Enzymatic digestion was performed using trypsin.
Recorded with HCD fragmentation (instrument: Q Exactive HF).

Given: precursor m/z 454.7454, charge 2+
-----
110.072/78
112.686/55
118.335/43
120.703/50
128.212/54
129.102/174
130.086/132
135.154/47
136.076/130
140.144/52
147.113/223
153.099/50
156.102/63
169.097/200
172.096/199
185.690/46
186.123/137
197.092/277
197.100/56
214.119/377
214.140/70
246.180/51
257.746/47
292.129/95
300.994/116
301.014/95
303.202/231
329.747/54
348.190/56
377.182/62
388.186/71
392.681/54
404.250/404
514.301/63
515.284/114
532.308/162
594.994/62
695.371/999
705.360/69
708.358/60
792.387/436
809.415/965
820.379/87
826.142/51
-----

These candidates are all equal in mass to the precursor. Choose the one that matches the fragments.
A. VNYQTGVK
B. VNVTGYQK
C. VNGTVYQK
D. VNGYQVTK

The answer is A, VNYQTGVK. How many b and y ions match? 10 for A, 5 for B, 5 for C and 5 for D.

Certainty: confident, 99%
Ions assigned: y6 = 695.371, y7 = 809.415, y7-NH3 = 792.387, y4 = 404.250, b2 = 214.119, b2-NH3 = 197.092, y3 = 303.202, y1 = 147.113, y1-H2O = 129.102, y5 = 532.308, a2 = 186.123, y1-NH3 = 130.086, imm Y = 136.076, y5-NH3 = 515.284, int YQ = 292.129, y5-H2O = 514.301, b3 = 377.182, y6²⁺ = 348.190, y2 = 246.180